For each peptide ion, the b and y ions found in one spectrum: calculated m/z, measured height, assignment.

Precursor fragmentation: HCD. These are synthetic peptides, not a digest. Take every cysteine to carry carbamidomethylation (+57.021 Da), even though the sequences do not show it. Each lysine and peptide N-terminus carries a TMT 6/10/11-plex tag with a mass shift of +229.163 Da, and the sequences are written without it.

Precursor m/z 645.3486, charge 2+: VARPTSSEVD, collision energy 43
{134.045, 12%} "y1"
{233.113, 22%} "y2"
{329.239, 41%} "b1"
{377.742, 3%} "b5^2+"
{400.276, 23%} "b2"
{421.258, 8%} "b6^2+"
{464.774, 15%} "b7^2+"
{529.296, 100%} "b8^2+"
{578.830, 9%} "b9^2+"
{734.320, 9%} "y7"
{928.541, 5%} "b7"
{961.458, 12%} "y9"
{1057.584, 11%} "b8"

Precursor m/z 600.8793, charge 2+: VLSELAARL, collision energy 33
{132.102, 5%} "y1"
{272.184, 6%} "y5^2+"
{288.203, 6%} "y2"
{329.239, 98%} "b1"
{359.240, 6%} "y3"
{430.277, 11%} "y4"
{442.323, 30%} "b2"
{529.355, 11%} "b3"
{535.332, 100%} "b8^2+"
{543.361, 44%} "y5"
{658.397, 49%} "b4"
{672.404, 5%} "y6"
{759.436, 22%} "y7"
{771.481, 23%} "b5"
{842.518, 20%} "b6"
{872.520, 37%} "y8"
{913.556, 12%} "b7"

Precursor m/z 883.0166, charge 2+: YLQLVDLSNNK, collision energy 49
{376.276, 18%} "y1"
{393.234, 100%} "b1"
{490.319, 12%} "y2"
{506.318, 55%} "b2"
{604.362, 7%} "y3"
{634.376, 61%} "b3"
{691.394, 8%} "y4"
{747.460, 14%} "b4"
{804.478, 5%} "y5"
{846.529, 4%} "b5"
{919.505, 3%} "y6"
{961.556, 12%} "b6"

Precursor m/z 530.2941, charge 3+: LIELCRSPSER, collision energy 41
{175.119, 97%} "y1"
{244.627, 8%} "y4^2+"
{288.143, 2%} "y5^2+"
{304.162, 6%} "y2"
{343.254, 53%} "b1"
{366.193, 4%} "y6^2+"
{391.194, 11%} "y3"
{446.209, 2%} "y7^2+"
{456.338, 55%} "b2"
{488.246, 53%} "y4"
{502.751, 23%} "y8^2+"
{507.802, 18%} "b6^2+"
{551.318, 9%} "b7^2+"
{567.272, 5%} "y9^2+"
{575.278, 50%} "y5"
{585.381, 100%} "b3"
{599.844, 1%} "b8^2+"
{623.814, 14%} "y10^2+"
{643.360, 10%} "b9^2+"
{698.465, 29%} "b4"
{707.882, 20%} "b10^2+"
{731.379, 3%} "y6"
{858.496, 8%} "b5"

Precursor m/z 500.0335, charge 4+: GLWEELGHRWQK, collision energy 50
{287.192, 100%} "b1"
{376.276, 20%} "y1"
{400.276, 88%} "b2"
{423.761, 4%} "y4^2+"
{504.334, 12%} "y2"
{520.801, 10%} "y6^2+"
{533.286, 3%} "y10^3+"
{576.306, 1%} "b8^2+"
{577.343, 4%} "y7^2+"
{586.355, 30%} "b3"
{641.865, 2%} "y8^2+"
{690.414, 16%} "y3"
{715.398, 19%} "b4"
{811.425, 2%} "b11^2+"
{844.440, 4%} "b5"

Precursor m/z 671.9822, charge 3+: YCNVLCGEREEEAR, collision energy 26
{175.119, 11%} "y1"
{246.156, 57%} "y2"
{375.199, 5%} "y3"
{393.234, 2%} "b1"
{395.196, 7%} "y6^2+"
{488.228, 2%} "y8^2+"
{504.241, 3%} "y4"
{553.264, 2%} "b2"
{633.284, 3%} "y5"
{667.307, 9%} "b3"
{691.331, 3%} "b9^2+"
{731.341, 2%} "y12^2+"
{755.853, 5%} "b10^2+"
{766.376, 9%} "b4"
{811.357, 5%} "y13^2+"
{820.374, 13%} "b11^2+"
{879.460, 6%} "b5"
{884.895, 100%} "b12^2+"
{920.414, 14%} "b13^2+"
{1039.490, 1%} "b6"
{1225.554, 2%} "b8"

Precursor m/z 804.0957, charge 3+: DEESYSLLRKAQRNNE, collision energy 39
{148.060, 9%} "y1"
{345.197, 100%} "b1"
{474.240, 38%} "b2"
{532.247, 11%} "y4"
{603.282, 34%} "b3"
{660.306, 9%} "y5"
{679.397, 15%} "y9^2+"
{690.314, 26%} "b4"
{731.343, 13%} "y6"
{840.472, 9%} "b10^2+"
{853.378, 15%} "b5"
{904.502, 21%} "y13^2+"
{940.020, 9%} "b12^2+"
{940.410, 26%} "b6"
{969.024, 17%} "y14^2+"
{1033.545, 23%} "y15^2+"
{1088.601, 17%} "y7"
{1166.578, 11%} "b8"